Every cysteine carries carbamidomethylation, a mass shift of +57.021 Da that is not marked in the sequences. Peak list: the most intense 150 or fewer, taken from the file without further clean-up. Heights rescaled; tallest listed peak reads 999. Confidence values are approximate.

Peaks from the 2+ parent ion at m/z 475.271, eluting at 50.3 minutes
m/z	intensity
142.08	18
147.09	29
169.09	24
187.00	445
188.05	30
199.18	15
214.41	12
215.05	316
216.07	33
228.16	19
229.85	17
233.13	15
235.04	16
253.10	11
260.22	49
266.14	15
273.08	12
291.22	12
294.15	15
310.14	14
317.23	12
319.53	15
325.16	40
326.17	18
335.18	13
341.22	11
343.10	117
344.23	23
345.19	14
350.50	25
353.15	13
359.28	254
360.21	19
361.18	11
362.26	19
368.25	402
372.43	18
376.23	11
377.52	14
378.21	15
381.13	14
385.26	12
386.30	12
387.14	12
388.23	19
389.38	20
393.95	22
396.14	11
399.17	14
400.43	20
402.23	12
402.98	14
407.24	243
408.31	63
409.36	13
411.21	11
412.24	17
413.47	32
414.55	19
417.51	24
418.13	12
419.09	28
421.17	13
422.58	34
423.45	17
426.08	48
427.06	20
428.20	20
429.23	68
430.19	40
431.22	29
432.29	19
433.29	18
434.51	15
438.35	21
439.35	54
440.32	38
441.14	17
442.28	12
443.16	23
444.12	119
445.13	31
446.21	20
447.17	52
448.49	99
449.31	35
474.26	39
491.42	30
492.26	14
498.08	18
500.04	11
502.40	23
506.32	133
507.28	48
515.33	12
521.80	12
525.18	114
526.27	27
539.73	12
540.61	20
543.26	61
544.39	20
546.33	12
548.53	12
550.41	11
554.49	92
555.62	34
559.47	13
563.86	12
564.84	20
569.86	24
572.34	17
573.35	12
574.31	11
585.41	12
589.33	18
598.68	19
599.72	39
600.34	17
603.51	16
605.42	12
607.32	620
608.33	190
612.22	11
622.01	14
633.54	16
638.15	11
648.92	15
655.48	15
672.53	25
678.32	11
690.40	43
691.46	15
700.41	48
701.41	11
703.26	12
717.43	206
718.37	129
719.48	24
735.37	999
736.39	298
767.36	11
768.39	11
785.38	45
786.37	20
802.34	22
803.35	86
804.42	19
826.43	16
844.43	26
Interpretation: DVQTVFLK 99%
Formula: C44H72N10O13
Theoretical neutral mass: 948.5280 Da
Intensity explained: 66%
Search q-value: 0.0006
Protein match: RNA helicase (TCDM_04204, V5B1V6)
Taxon: Trypanosoma cruzi
Observed mass: 948.527 Da
Order taken from the database: D1-V2
Fragment assignments: y(1) = 147.09, a(2) = 187.00, b(2) = 215.05, y(2) = 260.22, b(3)-18 = 325.16, b(3) = 343.10, y(6)-18(2+) = 359.28, y(6)(2+) = 368.25, y(3) = 407.24, y(3) M+1 = 408.31, b(4)-18 = 426.08, b(4) = 444.12, b(4) M+1 = 445.13, y(4) = 506.32, y(4) M+1 = 507.28, b(5)-18 = 525.18, b(5) = 543.26, b(5) M+1 = 544.39, y(5) = 607.32, y(5) M+1 = 608.33, b(6) = 690.40, b(6) M+1 = 691.46, y(6)-18 = 717.43, y(6) = 735.37, y(6) M+1 = 736.39, b(7)-18 = 785.38, b(7) = 803.35, b(7) M+1 = 804.42

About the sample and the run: Species: Trypanosoma cruzi Dm28c. The study looks for protein interactors of the mRNA export factors TcSub2 and TceIF4AIII in Trypanosoma cruzi, to find new parts of the trypanosome mRNA maturation and export machinery. Each bait purification is paired with a wild-type control purification. Conditions of this sample: strain: Dm28c; treatment: pull-down bait TcSub2. Digestion: trypsin. Spectrometer: LTQ Orbitrap XL ETD. Fragment masses are of low resolution, good to about 0.5 m/z.